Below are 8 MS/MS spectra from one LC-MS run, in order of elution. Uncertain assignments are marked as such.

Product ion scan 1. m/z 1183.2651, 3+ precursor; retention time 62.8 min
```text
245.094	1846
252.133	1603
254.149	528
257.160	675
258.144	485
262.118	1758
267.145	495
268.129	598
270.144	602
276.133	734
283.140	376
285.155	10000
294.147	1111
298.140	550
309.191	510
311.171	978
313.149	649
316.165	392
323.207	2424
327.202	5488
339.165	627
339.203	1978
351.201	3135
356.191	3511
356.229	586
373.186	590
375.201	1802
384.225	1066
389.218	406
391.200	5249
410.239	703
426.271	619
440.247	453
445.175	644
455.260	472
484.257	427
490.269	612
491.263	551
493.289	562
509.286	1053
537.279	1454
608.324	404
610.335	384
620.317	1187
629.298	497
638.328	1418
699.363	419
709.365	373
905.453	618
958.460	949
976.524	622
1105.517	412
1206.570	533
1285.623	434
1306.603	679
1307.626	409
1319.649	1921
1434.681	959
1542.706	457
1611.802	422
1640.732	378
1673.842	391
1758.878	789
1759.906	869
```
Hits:
1) NFLAGEEDN(deam)VISQIQKPVKDLTFPGSAQEVDR picked at isotope +2 (55%)
2) NFLAGEEDNVISQIQ(deam)KPVKDLTFPGSAQEVDR picked at isotope +2 (15%)
3) NFLAGEEDNVISQ(deam)IQKPVKDLTFPGSAQEVDR picked at isotope +2 (15%)
4) NFLAGEEDNVISQIQKPVKDLTFPGSAQEVDR picked at isotope +3 (5%)
Either deamidation, or the instrument picked a heavier isotope.
Annotation (best match):
```text
245.094	1846 [b2-NH3]
252.133	1603 [?]
254.149	528 [?]
257.160	675 [?]
258.144	485 [?]
262.118	1758 [b2]
267.145	495 [?]
268.129	598 [?]
270.144	602 [?]
276.133	734 [?]
283.140	376 [?]
285.155	10000 [?]
294.147	1111 [?]
298.140	550 [?]
309.191	510 [?]
311.171	978 [?]
313.149	649 [?]
316.165	392 [?]
323.207	2424 [?]
327.202	5488 [?]
339.165	627 [?]
339.203	1978 [?]
351.201	3135 [?]
356.191	3511 [?]
356.229	586 [?]
373.186	590 [?]
375.201	1802 [b3]
384.225	1066 [?]
389.218	406 [y3]
391.200	5249 [?]
410.239	703 [?]
426.271	619 [?]
440.247	453 [?]
445.175	644 [?]
455.260	472 [?]
484.257	427 [?]
490.269	612 [?]
491.263	551 [?]
493.289	562 [?]
509.286	1053 [?]
537.279	1454 [?]
608.324	404 [?]
610.335	384 [?]
620.317	1187 [?]
629.298	497 [y5-NH3]
638.328	1418 [?]
699.363	419 [?]
709.365	373 [?]
905.453	618 [?]
958.460	949 [y9]
976.524	622 [?]
1105.517	412 [y10]
1206.570	533 [y11]
1285.623	434 [?]
1306.603	679 [?]
1307.626	409 [?]
1319.649	1921 [y12]
1434.681	959 [y13]
1542.706	457 [?]
1611.802	422 [?]
1640.732	378 [?]
1673.842	391 [?]
1758.878	789 [y16]
1759.906	869 [?]
```

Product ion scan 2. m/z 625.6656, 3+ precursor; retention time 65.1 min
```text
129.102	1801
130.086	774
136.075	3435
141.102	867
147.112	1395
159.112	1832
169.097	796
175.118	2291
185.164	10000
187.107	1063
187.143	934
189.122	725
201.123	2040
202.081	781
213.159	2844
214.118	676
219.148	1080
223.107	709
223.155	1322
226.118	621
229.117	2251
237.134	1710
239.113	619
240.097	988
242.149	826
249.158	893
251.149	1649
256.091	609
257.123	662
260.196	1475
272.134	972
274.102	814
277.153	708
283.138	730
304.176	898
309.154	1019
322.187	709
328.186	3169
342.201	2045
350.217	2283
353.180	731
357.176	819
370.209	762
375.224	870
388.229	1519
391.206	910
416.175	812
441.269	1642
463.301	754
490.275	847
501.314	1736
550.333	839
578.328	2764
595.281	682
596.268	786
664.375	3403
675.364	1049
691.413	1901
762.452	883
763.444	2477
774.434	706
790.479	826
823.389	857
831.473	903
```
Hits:
1) QQLQDLDLFVNSVDLK (45%)
2) QQLQDLDIFVNSVDIK (45%)
These differ only by I and L, which have the same mass.
Annotation (best match):
```text
129.102	1801 [y1-H2O]
130.086	774 [y1-NH3]
136.075	3435 [?]
141.102	867 [?]
147.112	1395 [y1]
159.112	1832 [?]
169.097	796 [?]
175.118	2291 [?]
185.164	10000 [?]
187.107	1063 [?]
187.143	934 [?]
189.122	725 [?]
201.123	2040 [?]
202.081	781 [?]
213.159	2844 [?]
214.118	676 [?]
219.148	1080 [?]
223.107	709 [?]
223.155	1322 [?]
226.118	621 [?]
229.117	2251 [?]
237.134	1710 [?]
239.113	619 [b2-H2O]
240.097	988 [b2-NH3]
242.149	826 [?]
249.158	893 [?]
251.149	1649 [?]
256.091	609 [?]
257.123	662 [b2]
260.196	1475 [y2]
272.134	972 [?]
274.102	814 [?]
277.153	708 [?]
283.138	730 [?]
304.176	898 [?]
309.154	1019 [?]
322.187	709 [?]
328.186	3169 [?]
342.201	2045 [?]
350.217	2283 [?]
353.180	731 [b3-NH3]
357.176	819 [?]
370.209	762 [b3]
375.224	870 [y3]
388.229	1519 [?]
391.206	910 [?]
416.175	812 [?]
441.269	1642 [?]
463.301	754 [?]
490.275	847 [?]
501.314	1736 [?]
550.333	839 [?]
578.328	2764 [?]
595.281	682 [b5-H2O]
596.268	786 [b5-NH3]
664.375	3403 [?]
675.364	1049 [y6]
691.413	1901 [?]
762.452	883 [?]
763.444	2477 [?]
774.434	706 [y7]
790.479	826 [?]
823.389	857 [b7-H2O]
831.473	903 [?]
```

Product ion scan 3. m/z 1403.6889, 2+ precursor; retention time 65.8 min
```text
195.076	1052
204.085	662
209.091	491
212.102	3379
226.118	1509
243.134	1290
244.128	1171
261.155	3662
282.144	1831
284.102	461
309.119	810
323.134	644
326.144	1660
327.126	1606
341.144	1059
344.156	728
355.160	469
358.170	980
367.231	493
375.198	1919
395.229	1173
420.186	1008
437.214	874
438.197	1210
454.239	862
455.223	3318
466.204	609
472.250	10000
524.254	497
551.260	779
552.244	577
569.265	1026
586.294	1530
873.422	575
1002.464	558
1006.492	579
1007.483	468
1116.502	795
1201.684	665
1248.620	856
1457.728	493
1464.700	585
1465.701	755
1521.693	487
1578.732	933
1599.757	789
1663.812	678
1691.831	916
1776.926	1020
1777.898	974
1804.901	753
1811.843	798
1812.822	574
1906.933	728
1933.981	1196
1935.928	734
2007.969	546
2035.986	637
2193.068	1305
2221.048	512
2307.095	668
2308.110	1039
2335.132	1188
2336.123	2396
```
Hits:
1) LN(-nh3)ALEPDNRIESEGGLIETWNPNNK (70%)
2) something else (30%)
Annotation:
```text
195.076	1052 [?]
204.085	662 [?]
209.091	491 [?]
212.102	3379 [internal-NP]
226.118	1509 [?]
243.134	1290 [internal-LE]
244.128	1171 [y2-NH3]
261.155	3662 [y2]
282.144	1831 [b3]
284.102	461 [?]
309.119	810 [?]
323.134	644 [?]
326.144	1660 [internal-NPN]
327.126	1606 [?]
341.144	1059 [?]
344.156	728 [?]
355.160	469 [?]
358.170	980 [y3-NH3]
367.231	493 [a4]
375.198	1919 [y3]
395.229	1173 [b4]
420.186	1008 [?]
437.214	874 [?]
438.197	1210 [?]
454.239	862 [y4-H2O]
455.223	3318 [y4-NH3]
466.204	609 [?]
472.250	10000 [y4]
524.254	497 [?]
551.260	779 [?]
552.244	577 [?]
569.265	1026 [y5-NH3]
586.294	1530 [y5]
873.422	575 [y7]
1002.464	558 [y8]
1006.492	579 [b9]
1007.483	468 [?]
1116.502	795 [?]
1201.684	665 [?]
1248.620	856 [b11]
1457.728	493 [?]
1464.700	585 [b13]
1465.701	755 [b13 isotope]
1521.693	487 [b14]
1578.732	933 [b15]
1599.757	789 [?]
1663.812	678 [?]
1691.831	916 [b16]
1776.926	1020 [?]
1777.898	974 [?]
1804.901	753 [b17]
1811.843	798 [?]
1812.822	574 [?]
1906.933	728 [?]
1933.981	1196 [?]
1935.928	734 [?]
2007.969	546 [?]
2035.986	637 [?]
2193.068	1305 [a20]
2221.048	512 [b20]
2307.095	668 [?]
2308.110	1039 [?]
2335.132	1188 [b21]
2336.123	2396 [b21 isotope]
```

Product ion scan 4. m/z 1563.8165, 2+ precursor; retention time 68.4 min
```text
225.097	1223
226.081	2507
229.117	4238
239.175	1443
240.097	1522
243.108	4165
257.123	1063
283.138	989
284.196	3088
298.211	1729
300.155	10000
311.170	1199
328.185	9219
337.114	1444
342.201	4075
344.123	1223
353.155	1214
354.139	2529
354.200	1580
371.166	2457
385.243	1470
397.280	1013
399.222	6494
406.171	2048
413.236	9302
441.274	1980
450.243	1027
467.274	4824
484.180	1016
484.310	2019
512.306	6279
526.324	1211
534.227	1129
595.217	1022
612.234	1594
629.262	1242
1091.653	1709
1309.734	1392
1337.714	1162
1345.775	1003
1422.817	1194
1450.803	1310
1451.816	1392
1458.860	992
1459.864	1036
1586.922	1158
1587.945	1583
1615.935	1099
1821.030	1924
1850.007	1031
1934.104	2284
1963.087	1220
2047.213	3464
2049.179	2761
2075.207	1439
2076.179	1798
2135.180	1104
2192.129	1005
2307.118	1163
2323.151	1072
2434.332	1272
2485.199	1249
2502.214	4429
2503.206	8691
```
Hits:
1) VLDLAIPVNRPGQLQSFLLSGNQNQQNY (60%)
2) something else (40%)
Annotation:
```text
225.097	1223 [?]
226.081	2507 [?]
229.117	4238 [?]
239.175	1443 [?]
240.097	1522 [?]
243.108	4165 [?]
257.123	1063 [?]
283.138	989 [?]
284.196	3088 [?]
298.211	1729 [?]
300.155	10000 [?]
311.170	1199 [?]
328.185	9219 [b3]
337.114	1444 [?]
342.201	4075 [?]
344.123	1223 [?]
353.155	1214 [?]
354.139	2529 [?]
354.200	1580 [?]
371.166	2457 [?]
385.243	1470 [?]
397.280	1013 [?]
399.222	6494 [?]
406.171	2048 [y3-H2O]
413.236	9302 [?]
441.274	1980 [b4]
450.243	1027 [?]
467.274	4824 [?]
484.180	1016 [?]
484.310	2019 [a5]
512.306	6279 [b5]
526.324	1211 [?]
534.227	1129 [y4-H2O]
595.217	1022 [?]
612.234	1594 [?]
629.262	1242 [?]
1091.653	1709 [b10]
1309.734	1392 [?]
1337.714	1162 [?]
1345.775	1003 [?]
1422.817	1194 [?]
1450.803	1310 [?]
1451.816	1392 [?]
1458.860	992 [?]
1459.864	1036 [?]
1586.922	1158 [?]
1587.945	1583 [?]
1615.935	1099 [?]
1821.030	1924 [?]
1850.007	1031 [?]
1934.104	2284 [?]
1963.087	1220 [?]
2047.213	3464 [?]
2049.179	2761 [?]
2075.207	1439 [b19]
2076.179	1798 [?]
2135.180	1104 [?]
2192.129	1005 [?]
2307.118	1163 [?]
2323.151	1072 [?]
2434.332	1272 [?]
2485.199	1249 [y22-NH3]
2502.214	4429 [y22]
2503.206	8691 [y22 isotope]
```

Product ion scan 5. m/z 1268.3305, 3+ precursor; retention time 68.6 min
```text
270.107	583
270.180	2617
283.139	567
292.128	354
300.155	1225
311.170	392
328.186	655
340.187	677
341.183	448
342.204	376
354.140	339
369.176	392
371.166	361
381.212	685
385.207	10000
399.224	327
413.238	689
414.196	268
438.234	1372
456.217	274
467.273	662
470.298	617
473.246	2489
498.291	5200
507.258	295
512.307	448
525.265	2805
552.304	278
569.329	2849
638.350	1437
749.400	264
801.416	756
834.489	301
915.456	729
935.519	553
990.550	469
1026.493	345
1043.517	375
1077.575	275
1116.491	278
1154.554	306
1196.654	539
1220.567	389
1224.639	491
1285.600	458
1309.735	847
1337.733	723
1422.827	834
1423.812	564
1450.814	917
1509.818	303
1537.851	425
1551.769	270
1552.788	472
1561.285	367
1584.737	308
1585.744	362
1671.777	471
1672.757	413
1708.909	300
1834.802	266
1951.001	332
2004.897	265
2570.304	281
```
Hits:
1) (cam)-VLDLAIPVNRPGQLQSFLLSGNQNQQNYLSGFSK (40%)
2) something else (60%)
Annotation:
```text
270.107	583 [?]
270.180	2617 [b2]
283.139	567 [internal-PGQ]
292.128	354 [internal-SGF]
300.155	1225 [internal-DLA]
311.170	392 [internal-PVN]
328.186	655 [?]
340.187	677 [?]
341.183	448 [?]
342.204	376 [internal-LDL]
354.140	339 [?]
369.176	392 [?]
371.166	361 [internal-QNQ]
381.212	685 [y3]
385.207	10000 [b3]
399.224	327 [?]
413.238	689 [internal-LDLA]
414.196	268 [?]
438.234	1372 [y4]
456.217	274 [?]
467.273	662 [internal-PVNR]
470.298	617 [a4]
473.246	2489 [?]
498.291	5200 [b4]
507.258	295 [y5-H2O]
512.307	448 [?]
525.265	2805 [y5]
552.304	278 [?]
569.329	2849 [b5]
638.350	1437 [y6]
749.400	264 [?]
801.416	756 [y7]
834.489	301 [?]
915.456	729 [y8]
935.519	553 [?]
990.550	469 [?]
1026.493	345 [y9-NH3]
1043.517	375 [y9]
1077.575	275 [?]
1116.491	278 [?]
1154.554	306 [y10-NH3]
1196.654	539 [?]
1220.567	389 [?]
1224.639	491 [?]
1285.600	458 [?]
1309.735	847 [?]
1337.733	723 [?]
1422.827	834 [?]
1423.812	564 [?]
1450.814	917 [?]
1509.818	303 [?]
1537.851	425 [?]
1551.769	270 [?]
1552.788	472 [y28-NH3^2]
1561.285	367 [y28^2]
1584.737	308 [y14]
1585.744	362 [y14 isotope]
1671.777	471 [y15]
1672.757	413 [?]
1708.909	300 [?]
1834.802	266 [?]
1951.001	332 [?]
2004.897	265 [?]
2570.304	281 [?]
```

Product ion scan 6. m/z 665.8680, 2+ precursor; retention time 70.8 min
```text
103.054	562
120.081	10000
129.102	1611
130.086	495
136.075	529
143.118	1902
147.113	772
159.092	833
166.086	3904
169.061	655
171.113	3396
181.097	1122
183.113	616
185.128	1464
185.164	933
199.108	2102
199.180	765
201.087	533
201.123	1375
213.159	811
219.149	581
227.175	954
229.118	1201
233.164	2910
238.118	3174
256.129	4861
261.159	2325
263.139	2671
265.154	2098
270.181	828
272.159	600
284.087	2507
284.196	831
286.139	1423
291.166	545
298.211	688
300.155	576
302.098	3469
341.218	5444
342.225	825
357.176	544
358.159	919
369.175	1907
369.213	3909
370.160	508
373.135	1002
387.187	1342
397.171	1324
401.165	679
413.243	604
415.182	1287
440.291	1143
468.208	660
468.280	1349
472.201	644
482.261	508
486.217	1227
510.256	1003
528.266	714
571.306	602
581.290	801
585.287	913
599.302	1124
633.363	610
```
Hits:
1) EGDIIAVPTGIVF (99%)
Molecular formula: C62H99N13O19
Monoisotopic mass: 1329.7180 Da
Matched intensity: 50%
Termini: one end was not made by the enzyme
Annotation:
```text
103.054	562 [?]
120.081	10000 [imm F]
129.102	1611 [?]
130.086	495 [?]
136.075	529 [?]
143.118	1902 [?]
147.113	772 [?]
159.092	833 [?]
166.086	3904 [y1]
169.061	655 [b2-H2O]
171.113	3396 [?]
181.097	1122 [?]
183.113	616 [?]
185.128	1464 [?]
185.164	933 [?]
199.108	2102 [?]
199.180	765 [?]
201.087	533 [?]
201.123	1375 [?]
213.159	811 [?]
219.149	581 [?]
227.175	954 [?]
229.118	1201 [?]
233.164	2910 [?]
238.118	3174 [internal-PTG-H2O]
256.129	4861 [internal-PTG]
261.159	2325 [?]
263.139	2671 [?]
265.154	2098 [y2]
270.181	828 [internal-GIV]
272.159	600 [internal-TGI]
284.087	2507 [b3-H2O]
284.196	831 [internal-IAV]
286.139	1423 [internal-GDI]
291.166	545 [?]
298.211	688 [internal-IIA]
300.155	576 [?]
302.098	3469 [b3]
341.218	5444 [?]
342.225	825 [?]
357.176	544 [?]
358.159	919 [?]
369.175	1907 [?]
369.213	3909 [internal-AVPT]
370.160	508 [?]
373.135	1002 [?]
387.187	1342 [a4]
397.171	1324 [b4-H2O]
401.165	679 [?]
413.243	604 [?]
415.182	1287 [b4]
440.291	1143 [?]
468.208	660 [?]
468.280	1349 [internal-PTGIV]
472.201	644 [?]
482.261	508 [?]
486.217	1227 [?]
510.256	1003 [b5-H2O]
528.266	714 [b5]
571.306	602 [a6]
581.290	801 [b6-H2O]
585.287	913 [?]
599.302	1124 [b6]
633.363	610 [y6]
```

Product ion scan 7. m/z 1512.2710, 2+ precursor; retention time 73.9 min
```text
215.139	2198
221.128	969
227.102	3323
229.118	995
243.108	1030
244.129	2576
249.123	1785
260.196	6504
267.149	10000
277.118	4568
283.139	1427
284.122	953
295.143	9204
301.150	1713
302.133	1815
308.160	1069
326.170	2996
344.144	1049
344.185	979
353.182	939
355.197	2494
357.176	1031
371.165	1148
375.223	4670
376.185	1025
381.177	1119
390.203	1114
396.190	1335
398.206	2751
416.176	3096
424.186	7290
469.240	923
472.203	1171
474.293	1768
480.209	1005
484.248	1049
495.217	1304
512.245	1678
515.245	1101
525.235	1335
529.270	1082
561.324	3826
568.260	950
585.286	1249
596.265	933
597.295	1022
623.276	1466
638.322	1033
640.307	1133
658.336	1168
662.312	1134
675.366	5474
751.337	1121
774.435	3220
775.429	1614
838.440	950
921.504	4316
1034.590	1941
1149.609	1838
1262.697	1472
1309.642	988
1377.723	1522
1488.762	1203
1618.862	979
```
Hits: unassigned

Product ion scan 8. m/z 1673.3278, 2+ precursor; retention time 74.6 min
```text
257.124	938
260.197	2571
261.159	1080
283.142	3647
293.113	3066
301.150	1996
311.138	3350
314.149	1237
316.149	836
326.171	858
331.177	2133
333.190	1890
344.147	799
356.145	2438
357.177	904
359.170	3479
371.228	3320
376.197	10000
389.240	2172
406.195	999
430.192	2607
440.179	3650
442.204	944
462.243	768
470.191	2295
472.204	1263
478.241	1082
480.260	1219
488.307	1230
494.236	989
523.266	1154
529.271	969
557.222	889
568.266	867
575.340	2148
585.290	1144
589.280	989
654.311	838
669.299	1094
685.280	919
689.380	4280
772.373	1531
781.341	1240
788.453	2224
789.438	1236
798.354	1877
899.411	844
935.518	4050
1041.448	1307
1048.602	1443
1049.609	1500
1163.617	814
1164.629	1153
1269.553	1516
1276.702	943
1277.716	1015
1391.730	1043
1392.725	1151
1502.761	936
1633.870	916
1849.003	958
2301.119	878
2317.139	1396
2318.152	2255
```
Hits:
1) FGK(carb)FYEITPEENSQLQDLDIFVNSVEIK (90%)
Molecular formula: C152H229N35O50
Monoisotopic mass: 3344.6453 Da
Matched intensity: 75%
Annotation:
```text
257.124	938 [?]
260.197	2571 [y2]
261.159	1080 [internal-IF]
283.142	3647 [internal-FY-CO]
293.113	3066 [internal-YE]
301.150	1996 [internal-VNS]
311.138	3350 [internal-FY]
314.149	1237 [?]
316.149	836 [internal-SVE]
326.171	858 [?]
331.177	2133 [?]
333.190	1890 [?]
344.147	799 [internal-DLD]
356.145	2438 [internal-PEE]
357.177	904 [internal-LQD]
359.170	3479 [b3-NH3]
371.228	3320 [y3-H2O]
376.197	10000 [b3]
389.240	2172 [y3]
406.195	999 [internal-YEI]
430.192	2607 [internal-NSVE]
440.179	3650 [internal-FYE]
442.204	944 [?]
462.243	768 [?]
470.191	2295 [internal-PEEN]
472.204	1263 [internal-QDLD]
478.241	1082 [?]
480.260	1219 [?]
488.307	1230 [y4]
494.236	989 [?]
523.266	1154 [b4]
529.271	969 [?]
557.222	889 [internal-PEENS]
568.266	867 [?]
575.340	2148 [y5]
585.290	1144 [?]
589.280	989 [?]
654.311	838 [?]
669.299	1094 [b5-NH3]
685.280	919 [internal-PEENSQ]
689.380	4280 [y6]
772.373	1531 [?]
781.341	1240 [?]
788.453	2224 [y7]
789.438	1236 [?]
798.354	1877 [b6-NH3]
899.411	844 [?]
935.518	4050 [y8]
1041.448	1307 [?]
1048.602	1443 [y9]
1049.609	1500 [y9 isotope]
1163.617	814 [y10]
1164.629	1153 [y10 isotope]
1269.553	1516 [?]
1276.702	943 [y11]
1277.716	1015 [y11 isotope]
1391.730	1043 [y12]
1392.725	1151 [y12 isotope]
1502.761	936 [y13-NH3]
1633.870	916 [?]
1849.003	958 [?]
2301.119	878 [?]
2317.139	1396 [y20]
2318.152	2255 [y20 isotope]
```

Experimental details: Digestion was done with trypsin. Fragmentation type: HCD.